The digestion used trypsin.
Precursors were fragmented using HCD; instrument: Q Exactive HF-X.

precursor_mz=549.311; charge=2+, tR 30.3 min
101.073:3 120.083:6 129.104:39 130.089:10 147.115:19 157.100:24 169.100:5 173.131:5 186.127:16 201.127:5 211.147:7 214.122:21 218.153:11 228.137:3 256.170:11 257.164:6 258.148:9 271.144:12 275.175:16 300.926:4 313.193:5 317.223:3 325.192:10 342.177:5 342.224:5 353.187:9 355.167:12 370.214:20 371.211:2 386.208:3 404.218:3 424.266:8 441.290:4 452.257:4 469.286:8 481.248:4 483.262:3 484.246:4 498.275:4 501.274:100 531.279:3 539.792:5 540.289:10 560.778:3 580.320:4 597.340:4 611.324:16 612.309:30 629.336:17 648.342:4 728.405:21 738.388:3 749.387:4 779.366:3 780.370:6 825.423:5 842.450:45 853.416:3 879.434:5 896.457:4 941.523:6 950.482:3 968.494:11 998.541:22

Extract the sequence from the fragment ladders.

Precursor m/z 549.311 at 2+ works out to 1096.607 Da neutral mass.

y-ion series, C-terminus onward, starting at 19.018 (water plus a proton):
y1 147.115: +128.097 = K
y2 275.175: +128.060 = Q
y3 404.218: +129.043 = E
y4 501.274: +97.056 = P
y5 629.336: +128.062 = Q
y6 728.405: +99.069 = V
y7 842.450: +114.045 = N
y8 941.523: +99.073 = V
y9 998.541: +57.018 = G
Going from the last y ion to the whole peptide (MH+): 99.07 = V

The b ladder begins at 1.007 (a proton) and is read from the N-terminus:
b? 157.100: +156.093 = a mass that would fit R, or G + V
b? 256.170: +99.070 = V
b? 370.214: +114.044 = N
b? 469.286: +99.072 = V
b? 597.340: +128.054 = Q

The matching peptide is VGVNVQPEQK; 1096.588 Da is its calculated mass.

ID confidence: 99%
Fragment assignments:
- 501.274: y4
- 842.450: y7
- 129.104: a2
- 612.309: y5-NH3
- 157.100: b2
- 998.541: y9
- 214.122: int VN
- 728.405: y6
- 370.214: b4
- 147.115: y1
- 629.336: y5
- 611.324: y5-H2O
- 186.127: int VN-CO
- 275.175: y2
- 355.167: int QPE
- 271.144: int GVN
- 256.170: b3
- 325.192: int VQP
- 130.089: y1-NH3
- 353.187: b4-NH3
- 258.148: y2-NH3
- 469.286: b5
- 257.164: y2-H2O
- 941.523: y8
- 825.423: y7-NH3
- 313.193: int VNV
- 452.257: b5-NH3
- 597.340: b6
- 580.320: b6-NH3
- 484.246: y4-NH3
- 441.290: a5
- 228.137: int VQ
- 386.208: y3-H2O
- 483.262: y4-H2O
- 404.218: y3
- 101.073: Imm-Q